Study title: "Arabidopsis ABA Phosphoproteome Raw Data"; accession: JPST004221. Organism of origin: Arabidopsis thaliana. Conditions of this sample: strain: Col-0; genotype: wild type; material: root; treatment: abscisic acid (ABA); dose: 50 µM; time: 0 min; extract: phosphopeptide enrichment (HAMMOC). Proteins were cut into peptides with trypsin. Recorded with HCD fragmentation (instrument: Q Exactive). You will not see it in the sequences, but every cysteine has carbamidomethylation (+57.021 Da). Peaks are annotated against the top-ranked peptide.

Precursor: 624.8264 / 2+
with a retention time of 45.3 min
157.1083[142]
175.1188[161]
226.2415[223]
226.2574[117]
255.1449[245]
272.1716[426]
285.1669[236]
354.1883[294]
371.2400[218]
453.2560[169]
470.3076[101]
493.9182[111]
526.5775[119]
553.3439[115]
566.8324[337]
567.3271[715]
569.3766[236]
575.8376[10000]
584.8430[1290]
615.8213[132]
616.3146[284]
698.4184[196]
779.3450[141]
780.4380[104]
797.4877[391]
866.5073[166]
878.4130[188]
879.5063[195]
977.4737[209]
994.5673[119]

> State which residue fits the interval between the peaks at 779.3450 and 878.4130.
The step is 99.0680; valine (V) has residue mass 99.0684 and matches it.

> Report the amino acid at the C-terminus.
Arginine [R].

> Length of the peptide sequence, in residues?
10 residues in total.

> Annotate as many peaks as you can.
ion	m/z
y1 +R	175.1188
y2 +P	272.1716
y3 +V	371.2400
y4 +V	470.3076
y5 +V	569.3766
y6 +E	698.4184
y7 +V	797.4877
b2 +RQ	285.1669
b6	779.3450
b7 +V	878.4130
b8 +V	977.4737
y1-H2O	157.1083
y2-NH3	255.1449
y8-H3PO4	866.5073
y9-H3PO4	994.5673
b3-H3PO4	354.1883
b4-H3PO4	453.2560
b7-H3PO4	780.4380
b8-H3PO4	879.5063
precursor-H3PO4^2	575.8376
precursor-H2O^2	615.8213
precursor-NH3^2	616.3146

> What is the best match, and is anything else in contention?
RQS(ph)VEVVVPR
Confidence: confident

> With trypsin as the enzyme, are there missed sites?
n = 1; after R1.

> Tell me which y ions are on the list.
y1, y2, y3, y4, y5, y6 and y7.